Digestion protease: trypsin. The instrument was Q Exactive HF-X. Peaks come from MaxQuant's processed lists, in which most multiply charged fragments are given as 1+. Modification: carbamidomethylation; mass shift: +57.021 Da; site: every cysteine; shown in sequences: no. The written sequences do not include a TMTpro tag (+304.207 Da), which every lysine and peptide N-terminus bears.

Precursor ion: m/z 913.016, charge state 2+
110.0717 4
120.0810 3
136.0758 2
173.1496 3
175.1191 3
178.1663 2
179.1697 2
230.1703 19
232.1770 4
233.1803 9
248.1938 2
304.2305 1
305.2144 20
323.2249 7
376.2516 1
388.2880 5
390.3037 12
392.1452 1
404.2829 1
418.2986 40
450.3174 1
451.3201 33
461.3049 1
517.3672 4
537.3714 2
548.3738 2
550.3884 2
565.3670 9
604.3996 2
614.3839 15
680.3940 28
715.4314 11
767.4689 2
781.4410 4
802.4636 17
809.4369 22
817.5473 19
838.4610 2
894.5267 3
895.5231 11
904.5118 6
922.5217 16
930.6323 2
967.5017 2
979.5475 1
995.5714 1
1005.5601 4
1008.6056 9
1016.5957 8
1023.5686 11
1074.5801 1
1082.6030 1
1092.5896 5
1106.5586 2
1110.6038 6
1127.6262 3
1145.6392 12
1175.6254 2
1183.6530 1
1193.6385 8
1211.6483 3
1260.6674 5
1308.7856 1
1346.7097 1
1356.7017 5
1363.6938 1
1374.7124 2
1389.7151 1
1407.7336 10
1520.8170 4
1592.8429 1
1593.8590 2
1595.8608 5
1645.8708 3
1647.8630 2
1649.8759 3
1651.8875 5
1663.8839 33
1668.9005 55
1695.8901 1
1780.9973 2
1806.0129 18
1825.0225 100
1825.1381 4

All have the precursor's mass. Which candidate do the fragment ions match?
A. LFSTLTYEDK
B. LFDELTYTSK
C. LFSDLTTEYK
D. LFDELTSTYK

Answer: D, LFDELTSTYK. The b and y ions that match come to 6 for A, 13 for B, 9 for C and 17 for D.

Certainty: almost certain, 99%
Annotated peaks:
* 1825.0225 = prec
* 418.2986 = b1
* 451.3201 = y1
* 680.3940 = b3
* 809.4369 = b4
* 305.2144 = whole tag
* 802.4636 = y4
* 922.5217 = b5
* 614.3839 = y2
* 390.3037 = a1
* 1145.6392 = y7
* 715.4314 = y3
* 1023.5686 = b6
* 1407.7336 = y9
* 565.3670 = b2
* 1193.6385 = b8-H2O
* 1016.5957 = y6
* 1110.6038 = b7
* 1356.7017 = b9-H2O
* 1260.6674 = y8
* 1092.5896 = b7-H2O
* 1005.5601 = b6-H2O
* 781.4410 = a4
* 894.5267 = a5
* 120.0810 = F immonium
* 1211.6483 = b8
* 1127.6262 = y7-H2O
* 136.0758 = Y immonium
* 1374.7124 = b9
* 537.3714 = a2
* 1346.7097 = a9
* 1389.7151 = y9-H2O
* 392.1452 = internal FDE
* 1183.6530 = a8
* 1082.6030 = a7
* 995.5714 = a6